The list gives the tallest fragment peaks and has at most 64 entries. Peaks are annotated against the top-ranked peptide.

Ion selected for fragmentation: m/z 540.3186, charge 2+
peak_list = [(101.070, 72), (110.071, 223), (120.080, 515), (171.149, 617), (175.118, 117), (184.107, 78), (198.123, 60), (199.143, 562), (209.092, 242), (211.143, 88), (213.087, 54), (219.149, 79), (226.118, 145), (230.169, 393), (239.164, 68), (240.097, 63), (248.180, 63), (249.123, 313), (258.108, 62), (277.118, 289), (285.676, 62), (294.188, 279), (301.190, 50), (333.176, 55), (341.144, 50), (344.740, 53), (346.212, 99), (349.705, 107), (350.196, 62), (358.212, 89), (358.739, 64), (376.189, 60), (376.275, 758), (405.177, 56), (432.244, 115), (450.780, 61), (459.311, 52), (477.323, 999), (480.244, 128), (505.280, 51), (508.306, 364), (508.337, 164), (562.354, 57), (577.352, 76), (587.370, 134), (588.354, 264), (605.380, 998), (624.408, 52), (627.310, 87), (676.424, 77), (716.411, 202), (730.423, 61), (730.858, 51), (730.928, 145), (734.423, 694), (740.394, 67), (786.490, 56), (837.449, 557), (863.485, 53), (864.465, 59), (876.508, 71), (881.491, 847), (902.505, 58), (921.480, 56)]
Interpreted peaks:
* 101.070 = imm Q
* 120.080 = imm F
* 171.149 = a2
* 199.143 = b2
* 230.169 = whole tag
* 240.097 = internal EQ-H2O
* 249.123 = internal FE-CO
* 258.108 = internal EQ
* 277.118 = internal FE
* 346.212 = b3
* 376.275 = y1
* 405.177 = internal FEQ
* 432.244 = y5-H2O++
* 459.311 = y2-H2O
* 477.323 = y2
* 587.370 = y3-H2O
* 588.354 = y3-NH3
* 605.380 = y3
* 716.411 = y4-H2O
* 734.423 = y4
* 863.485 = y5-H2O
* 864.465 = y5-NH3
* 881.491 = y5
What it could be: {"VVFEQTK(tmt)": "98%"}
Modifications: a TMT 6/10/11-plex tag on K7
Formula: C47[13C]4H83N10[15N]O14
Error: +0.1 ppm
Share of listed intensity explained: 65%
Bond coverage: 5 of 6
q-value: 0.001
Protein match: Triosephosphate isomerase (USP5, A0ABI7XRR2)
Location: 984-990
Measured neutral mass: 1078.623 Da
Order not fixed by the main ion series: none

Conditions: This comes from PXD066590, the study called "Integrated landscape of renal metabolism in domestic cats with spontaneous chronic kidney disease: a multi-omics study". Source organism: Felis catus. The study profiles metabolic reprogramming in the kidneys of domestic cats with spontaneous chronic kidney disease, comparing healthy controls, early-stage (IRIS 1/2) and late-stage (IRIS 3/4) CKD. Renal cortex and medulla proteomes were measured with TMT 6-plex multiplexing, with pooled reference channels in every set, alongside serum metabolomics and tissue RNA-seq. The sample: material: kidney cortex. Digestion was done with trypsin. Acquisition was done on Orbitrap Fusion Lumos.